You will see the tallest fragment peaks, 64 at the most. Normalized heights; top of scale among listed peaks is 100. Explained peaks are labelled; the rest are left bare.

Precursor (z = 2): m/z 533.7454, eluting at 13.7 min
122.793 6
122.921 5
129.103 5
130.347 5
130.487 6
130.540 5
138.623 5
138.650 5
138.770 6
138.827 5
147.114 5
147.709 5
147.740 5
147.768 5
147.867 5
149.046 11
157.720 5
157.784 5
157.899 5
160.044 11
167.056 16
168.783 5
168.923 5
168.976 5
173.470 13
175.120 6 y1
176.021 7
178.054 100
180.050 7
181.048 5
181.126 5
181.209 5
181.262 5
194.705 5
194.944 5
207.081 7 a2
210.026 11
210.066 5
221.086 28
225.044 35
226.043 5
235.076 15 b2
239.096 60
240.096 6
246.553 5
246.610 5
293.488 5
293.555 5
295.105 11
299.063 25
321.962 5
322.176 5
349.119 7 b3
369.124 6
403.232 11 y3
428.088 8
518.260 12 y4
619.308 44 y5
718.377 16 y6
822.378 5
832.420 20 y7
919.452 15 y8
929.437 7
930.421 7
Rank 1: M(+15.99)SNVTDVER (almost certain)
Modified residues: oxidation on M1
Matched intensity: 22%
Cleavages seen: 7 of 8
Precursor neutral mass: 1065.476 Da
Order not fixed by the main ion series: V7-E8

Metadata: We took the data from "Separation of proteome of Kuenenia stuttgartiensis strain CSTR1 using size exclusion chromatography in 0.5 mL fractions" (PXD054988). Origin (species): Candidatus Kuenenia stuttgartensis. The sample: run type: fraction series; strain: CSTR1; material: cell extract; extract: size exclusion fraction F4 (0.5 mL); fraction: F4. enzyme=trypsin. Fragmentation by HCD; spectra measured on Orbitrap Fusion.